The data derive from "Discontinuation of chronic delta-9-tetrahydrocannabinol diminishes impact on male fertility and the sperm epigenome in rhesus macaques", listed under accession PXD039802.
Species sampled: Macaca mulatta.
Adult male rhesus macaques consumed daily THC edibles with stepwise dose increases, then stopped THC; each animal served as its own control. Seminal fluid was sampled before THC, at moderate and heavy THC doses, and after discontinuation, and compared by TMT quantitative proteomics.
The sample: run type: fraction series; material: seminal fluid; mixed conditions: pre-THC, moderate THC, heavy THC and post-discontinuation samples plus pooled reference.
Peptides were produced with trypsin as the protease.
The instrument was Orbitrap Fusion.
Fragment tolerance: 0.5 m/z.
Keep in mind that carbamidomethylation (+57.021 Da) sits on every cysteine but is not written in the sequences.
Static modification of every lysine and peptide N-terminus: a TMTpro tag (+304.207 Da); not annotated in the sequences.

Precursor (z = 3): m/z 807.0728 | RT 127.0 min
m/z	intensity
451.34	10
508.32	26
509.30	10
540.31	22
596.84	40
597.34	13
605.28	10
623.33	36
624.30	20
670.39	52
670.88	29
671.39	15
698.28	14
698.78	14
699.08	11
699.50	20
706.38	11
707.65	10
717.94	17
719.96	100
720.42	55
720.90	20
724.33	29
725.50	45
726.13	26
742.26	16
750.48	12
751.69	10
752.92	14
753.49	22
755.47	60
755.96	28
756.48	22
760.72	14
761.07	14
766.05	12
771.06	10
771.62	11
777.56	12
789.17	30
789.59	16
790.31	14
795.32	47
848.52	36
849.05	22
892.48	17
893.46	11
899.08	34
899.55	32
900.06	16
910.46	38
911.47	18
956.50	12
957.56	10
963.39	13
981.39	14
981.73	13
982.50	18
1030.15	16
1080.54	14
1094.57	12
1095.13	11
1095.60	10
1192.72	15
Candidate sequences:
* ALMLCEGLFVADATDFEGR (0.99)
Modifications: only the fixed ones; Calculated monoisotopic mass: 2418.1884 Da; Precursor neutral mass: 2418.197 Da; Residues whose order the peaks leave open: A1-E6, G7-L8, G18-R19
Ions assigned:
451.34	10	unassigned
508.32	26	y4
509.30	10	y4 isotope
540.31	22	unassigned
596.84	40	b8++
597.34	13	unassigned
605.28	10	y5-H2O or y11-H2O++
623.33	36	y5
624.30	20	unassigned
670.39	52	b9++
670.88	29	unassigned
671.39	15	unassigned
698.28	14	unassigned
698.78	14	unassigned
699.08	11	unassigned
699.50	20	y13++
706.38	11	y6-H2O
707.65	10	unassigned
717.94	17	unassigned
719.96	100	b10++
720.42	55	unassigned
720.90	20	unassigned
724.33	29	y6
725.50	45	unassigned
726.13	26	unassigned
742.26	16	unassigned
750.48	12	unassigned
751.69	10	unassigned
752.92	14	unassigned
753.49	22	unassigned
755.47	60	b11++
755.96	28	unassigned
756.48	22	unassigned
760.72	14	unassigned
761.07	14	unassigned
766.05	12	unassigned
771.06	10	unassigned
771.62	11	unassigned
777.56	12	unassigned
789.17	30	unassigned
789.59	16	unassigned
790.31	14	unassigned
795.32	47	y7
848.52	36	b13++
849.05	22	unassigned
892.48	17	unassigned
893.46	11	unassigned
899.08	34	b14++
899.55	32	unassigned
900.06	16	unassigned
910.46	38	y8
911.47	18	y8 isotope
956.50	12	b15++
957.56	10	unassigned
963.39	13	unassigned
981.39	14	y9
981.73	13	unassigned
982.50	18	unassigned
1030.15	16	b16++
1080.54	14	y10
1094.57	12	b17++
1095.13	11	unassigned
1095.60	10	unassigned
1192.72	15	b8